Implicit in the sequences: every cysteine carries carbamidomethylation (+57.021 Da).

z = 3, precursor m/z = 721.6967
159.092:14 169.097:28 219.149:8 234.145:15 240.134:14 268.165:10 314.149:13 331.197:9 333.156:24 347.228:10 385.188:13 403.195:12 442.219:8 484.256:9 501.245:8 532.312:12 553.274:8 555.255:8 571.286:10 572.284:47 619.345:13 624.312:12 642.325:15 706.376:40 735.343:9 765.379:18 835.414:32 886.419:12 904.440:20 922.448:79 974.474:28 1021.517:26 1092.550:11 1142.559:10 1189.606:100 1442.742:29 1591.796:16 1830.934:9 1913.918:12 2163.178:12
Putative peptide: FGQPAAPFSAPAVSESSGQISK (0.99)
Modified residues: none | Formula: C96H147N25O32 | Calculated monoisotopic mass: 2162.0644 Da | Intensity explained: 77% | Bond coverage: 13 of 21 | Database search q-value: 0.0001 | Neutral mass: 2162.068 Da | Order not fixed by the main ion series: F1-Q3, P4-A5, P7-A10, G18-Q19, S21-K22
Fragment ions:
ion	m/z
int PA	169.097
y2	234.145
int PAA	240.134
int PAV	268.165
b3	333.156
y3	347.228
int APFS	403.195
int PAAPF	484.256
b5	501.245
y5	532.312
b6-NH3	555.255
int PAAPFS	571.286
b6	572.284
y6	619.345
y7	706.376
y8	835.414
b9-NH3	886.419
y9-H2O	904.440
y9	922.448
b10	974.474
y10	1021.517
y11	1092.550
b12	1142.559
y12	1189.606
y16	1591.796
y19	1830.934

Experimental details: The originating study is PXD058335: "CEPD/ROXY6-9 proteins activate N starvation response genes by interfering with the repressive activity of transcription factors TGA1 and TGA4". Species of origin: Arabidopsis thaliana. Digested with trypsin. These spectra were measured on Q Exactive HF. These are deconvoluted peaks, so an ion of higher charge, the precursor included, can appear at its 1+ m/z.